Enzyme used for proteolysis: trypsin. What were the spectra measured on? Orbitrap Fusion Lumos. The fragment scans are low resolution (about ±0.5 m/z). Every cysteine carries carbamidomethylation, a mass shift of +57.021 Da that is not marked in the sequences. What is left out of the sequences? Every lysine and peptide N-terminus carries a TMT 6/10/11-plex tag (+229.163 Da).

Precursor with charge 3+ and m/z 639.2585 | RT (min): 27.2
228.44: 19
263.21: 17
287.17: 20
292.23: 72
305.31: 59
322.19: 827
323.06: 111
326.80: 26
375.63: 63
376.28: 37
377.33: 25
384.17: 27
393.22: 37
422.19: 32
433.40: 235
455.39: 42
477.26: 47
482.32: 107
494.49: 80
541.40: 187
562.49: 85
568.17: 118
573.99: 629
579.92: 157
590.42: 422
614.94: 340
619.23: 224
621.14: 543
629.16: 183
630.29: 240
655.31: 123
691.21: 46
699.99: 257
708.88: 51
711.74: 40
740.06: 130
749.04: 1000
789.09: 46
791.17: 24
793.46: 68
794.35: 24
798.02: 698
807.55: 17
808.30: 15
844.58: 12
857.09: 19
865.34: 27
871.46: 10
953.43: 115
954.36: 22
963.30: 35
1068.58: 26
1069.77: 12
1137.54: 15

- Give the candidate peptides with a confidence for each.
  RS(+79.97)QS(+79.97)DCGELGDFR
Conf.: confident
Alternative assignments: none in contention

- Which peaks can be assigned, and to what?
  292.23 b3-H3PO4++, 305.31 y2-NH3, 322.19 y2, 375.63 b4-H3PO4++, 433.40 b5-H3PO4++, 455.39 b2-H3PO4, 482.32 b5++, 494.49 y4, 562.49 b6++, 590.42 b7++ or y5-NH3, 655.31 b8++, 691.21 b10-H3PO4++, 711.74 b9++, 749.04 b11-H3PO4++, 793.46 y7, 794.35 y7 13C, 798.02 b11++, 865.34 b5-H3PO4, 953.43 y8, 954.36 y8 13C, 963.30 b5, 1068.58 y9, 1069.77 y9 13C, 1137.54 y10-H3PO4

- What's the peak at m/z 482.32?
  The peak at m/z 482.32 comes from b5++, that is, the first 5 residues (RSQSD), charge 2+.

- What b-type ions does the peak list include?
  b5, b6, b8, b9 and b11.

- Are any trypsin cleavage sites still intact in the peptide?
  Uncut after R1; total 1.

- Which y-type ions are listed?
  y2, y4, y7, y8 and y9.